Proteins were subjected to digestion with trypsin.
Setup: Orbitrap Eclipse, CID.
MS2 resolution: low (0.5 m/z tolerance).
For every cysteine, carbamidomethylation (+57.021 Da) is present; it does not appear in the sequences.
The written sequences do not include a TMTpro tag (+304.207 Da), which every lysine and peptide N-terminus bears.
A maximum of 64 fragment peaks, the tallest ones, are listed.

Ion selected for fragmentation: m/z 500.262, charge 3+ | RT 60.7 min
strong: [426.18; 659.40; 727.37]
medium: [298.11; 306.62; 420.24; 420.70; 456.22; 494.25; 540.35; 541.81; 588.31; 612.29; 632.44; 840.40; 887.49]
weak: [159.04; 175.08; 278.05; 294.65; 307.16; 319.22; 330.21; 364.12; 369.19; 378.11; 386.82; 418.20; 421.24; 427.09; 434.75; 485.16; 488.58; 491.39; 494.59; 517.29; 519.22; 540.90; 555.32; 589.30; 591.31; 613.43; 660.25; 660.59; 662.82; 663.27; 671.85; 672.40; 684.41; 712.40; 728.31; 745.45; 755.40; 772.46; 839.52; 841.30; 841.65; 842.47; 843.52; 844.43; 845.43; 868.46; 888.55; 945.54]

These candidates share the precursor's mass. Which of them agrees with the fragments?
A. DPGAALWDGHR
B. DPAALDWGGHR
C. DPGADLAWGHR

B. In terms of matched b and y ions, the counts are 7 for A, 19 for B and 9 for C.

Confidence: almost certain, 99%
Identified fragments: 175.08 = y(1) | 369.19 = y(3) | 426.18 = y(4) | 612.29 = y(5) | 306.62 = y(5)²⁺ | 727.37 = y(6) | 364.12 = y(6)²⁺ | 840.40 = y(7) | 420.70 = y(7)²⁺ | 456.22 = y(8)²⁺ | 540.35 = y(10)²⁺ | 420.24 = b(1) | 517.29 = b(2) | 588.31 = b(3) | 659.40 = b(4) | 772.46 = b(5) | 386.82 = b(5)²⁺ | 887.49 = b(6) | 662.82 = b(10)²⁺ | 494.25 = precursor-H2O³⁺ | 159.04 = immonium W | 427.09 = y(4)+i | 589.30 = b(3)+i | 613.43 = y(5)+i | 660.25 = b(4)+i | 728.31 = y(6)+i | 841.30 = y(7)+i | 888.55 = b(6)+i